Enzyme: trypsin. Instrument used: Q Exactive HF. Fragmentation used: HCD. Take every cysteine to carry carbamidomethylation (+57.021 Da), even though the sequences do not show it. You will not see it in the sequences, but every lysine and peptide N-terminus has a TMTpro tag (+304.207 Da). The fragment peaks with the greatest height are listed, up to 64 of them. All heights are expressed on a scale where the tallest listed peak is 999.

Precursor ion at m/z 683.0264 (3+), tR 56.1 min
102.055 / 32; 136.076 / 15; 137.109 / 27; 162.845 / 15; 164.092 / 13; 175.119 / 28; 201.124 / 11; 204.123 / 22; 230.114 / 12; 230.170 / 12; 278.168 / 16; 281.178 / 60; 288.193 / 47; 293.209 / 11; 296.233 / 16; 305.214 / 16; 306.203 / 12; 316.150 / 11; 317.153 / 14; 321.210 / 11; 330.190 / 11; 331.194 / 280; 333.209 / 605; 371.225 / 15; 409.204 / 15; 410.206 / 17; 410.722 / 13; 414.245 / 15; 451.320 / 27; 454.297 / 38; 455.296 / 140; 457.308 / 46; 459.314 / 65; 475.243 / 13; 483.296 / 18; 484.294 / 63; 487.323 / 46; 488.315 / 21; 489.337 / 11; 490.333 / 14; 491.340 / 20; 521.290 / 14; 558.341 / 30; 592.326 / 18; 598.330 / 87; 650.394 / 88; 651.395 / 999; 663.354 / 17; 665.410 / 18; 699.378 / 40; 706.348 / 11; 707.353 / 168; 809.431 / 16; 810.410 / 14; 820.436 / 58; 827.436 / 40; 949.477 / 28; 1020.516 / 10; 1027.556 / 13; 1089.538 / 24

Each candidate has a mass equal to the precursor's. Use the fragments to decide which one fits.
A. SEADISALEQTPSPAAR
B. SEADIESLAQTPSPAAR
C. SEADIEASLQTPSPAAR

SEADIEASLQTPSPAAR, listed as C. Number of matched b and y ions: 9 for A, 10 for B and 12 for C.

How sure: 99%
Peak identities: {"707.353": "b(4)", "598.330": "y(6)", "820.436": "b(5)", "827.436": "y(8)", "699.378": "y(7)", "102.055": "immonium E", "175.119": "y(1)", "949.477": "b(6)", "1089.538": "b(8)-H2O", "592.326": "b(3)", "305.214": "tag ion", "809.431": "y(8)-H2O", "414.245": "y(4)", "810.410": "y(8)-NH3", "521.290": "b(2)", "1027.556": "y(10)", "1020.516": "b(7)"}